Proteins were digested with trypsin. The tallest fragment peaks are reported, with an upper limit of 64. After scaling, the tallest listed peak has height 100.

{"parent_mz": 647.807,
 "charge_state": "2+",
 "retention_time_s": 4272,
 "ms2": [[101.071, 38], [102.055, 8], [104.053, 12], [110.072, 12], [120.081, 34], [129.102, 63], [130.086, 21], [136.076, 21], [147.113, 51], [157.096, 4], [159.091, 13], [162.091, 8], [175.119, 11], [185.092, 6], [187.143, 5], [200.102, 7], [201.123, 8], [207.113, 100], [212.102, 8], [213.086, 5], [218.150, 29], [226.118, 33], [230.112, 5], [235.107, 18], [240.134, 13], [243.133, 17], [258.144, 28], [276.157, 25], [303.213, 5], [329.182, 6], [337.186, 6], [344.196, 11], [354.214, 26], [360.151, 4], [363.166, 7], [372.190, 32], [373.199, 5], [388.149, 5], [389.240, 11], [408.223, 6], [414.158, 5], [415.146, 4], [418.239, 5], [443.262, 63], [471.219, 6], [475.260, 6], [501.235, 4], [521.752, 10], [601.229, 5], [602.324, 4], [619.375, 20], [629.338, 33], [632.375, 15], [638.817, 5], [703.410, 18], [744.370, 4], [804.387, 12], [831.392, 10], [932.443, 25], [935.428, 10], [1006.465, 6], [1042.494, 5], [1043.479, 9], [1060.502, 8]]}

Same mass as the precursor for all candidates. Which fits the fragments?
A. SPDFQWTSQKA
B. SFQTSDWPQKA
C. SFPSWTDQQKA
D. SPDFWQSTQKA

B, namely SFQTSDWPQKA. The b and y ions that match come to 2 for A, 9 for B, 3 for C and 2 for D.

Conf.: almost certain, 99%
Peak assignments: immonium Q (101.07), immonium F (120.08), immonium W (159.09), y2-NH3 (201.12), a2 (207.11), y2 (218.15), b2 (235.11), y3-NH3 (329.18), internal PQK (354.21), b3 (363.17), y4 (443.26), y9-H2O 2+ (521.75), y5 (629.34), y6 (744.37), y7 (831.39), y8 (932.44), y9-H2O (1042.49), y9-NH3 (1043.48), y9 (1060.50)